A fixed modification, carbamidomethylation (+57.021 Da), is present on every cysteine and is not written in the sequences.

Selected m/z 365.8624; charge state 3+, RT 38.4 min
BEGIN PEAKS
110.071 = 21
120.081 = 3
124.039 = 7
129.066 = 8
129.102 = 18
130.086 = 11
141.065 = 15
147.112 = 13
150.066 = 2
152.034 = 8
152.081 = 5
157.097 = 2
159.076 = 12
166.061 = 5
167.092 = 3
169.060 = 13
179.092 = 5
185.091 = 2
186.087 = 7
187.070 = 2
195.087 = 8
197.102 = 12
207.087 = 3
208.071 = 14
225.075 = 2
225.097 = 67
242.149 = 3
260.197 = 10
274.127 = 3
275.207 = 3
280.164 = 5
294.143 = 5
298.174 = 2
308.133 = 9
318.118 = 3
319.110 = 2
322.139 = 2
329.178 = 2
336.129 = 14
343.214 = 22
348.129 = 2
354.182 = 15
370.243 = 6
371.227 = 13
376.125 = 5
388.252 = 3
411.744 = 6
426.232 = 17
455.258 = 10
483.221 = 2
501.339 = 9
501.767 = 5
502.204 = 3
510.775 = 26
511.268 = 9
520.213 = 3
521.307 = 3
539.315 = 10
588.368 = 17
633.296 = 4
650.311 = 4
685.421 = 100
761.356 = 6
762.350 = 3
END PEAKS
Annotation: y6 = 685.421; int(SH) = 225.097; y9-H2O++ = 510.775; y6++ = 343.214; Imm-H = 110.071; y1-H2O = 129.102; y5 = 588.368; int(PSLQ) = 426.232; b2-H2O = 169.060; y1 = 147.112; y3-NH3 = 371.227; int(SH-CO) = 197.102; a2 = 159.076; y1-NH3 = 130.086; int(PSLQL) = 539.315; y2 = 260.197; y8++ = 455.258; y4 = 501.339; y9-NH3++ = 511.268; y7++ = 411.744; y3-H2O = 370.243; int(PSL-H2O) = 280.164; int(LQ) = 242.149; y3 = 388.252; int(SH-H2O) = 207.087; int(PS) = 185.091; int(PSL) = 298.174; int(SLQ) = 329.178; b2 = 187.070; int(PS-CO) = 157.097
Best hit: GQ(deam)SHPSLQLK (0.95)
Modified residues: deamidation on Q2; Mass error: -6.1 ppm; Share of listed intensity explained: 70%; Bonds covered: 8 of 9; Organism: Homo sapiens; Neutral mass: 1094.565 Da; Order not shown by the fragments: G1-Q2

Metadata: The sample is from Homo sapiens. The protease used was trypsin. Fragmentation method: HCD.